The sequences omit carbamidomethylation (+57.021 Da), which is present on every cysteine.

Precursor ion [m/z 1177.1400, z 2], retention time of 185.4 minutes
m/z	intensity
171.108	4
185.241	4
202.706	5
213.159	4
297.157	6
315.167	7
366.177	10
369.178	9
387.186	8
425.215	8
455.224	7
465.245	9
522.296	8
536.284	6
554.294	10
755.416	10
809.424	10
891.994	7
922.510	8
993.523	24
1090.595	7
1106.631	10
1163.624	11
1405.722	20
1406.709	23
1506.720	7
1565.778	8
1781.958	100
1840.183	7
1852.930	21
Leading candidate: VGSVASAPYGSASILAITWAYIR
Confidence in the match: 60%
Identified fragments: y4 (522.30), y6 (809.42), y7 (922.51), y9 (1106.63), y16 (1781.96), b7-H2O (554.29), internal GSVA (315.17)

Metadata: Species of origin: Caenorhabditis elegans. Sample details: material: whole worms; extract: tryptic digest of worm lysate. Proteins were subjected to digestion with trypsin. The peptides were measured on Q Exactive.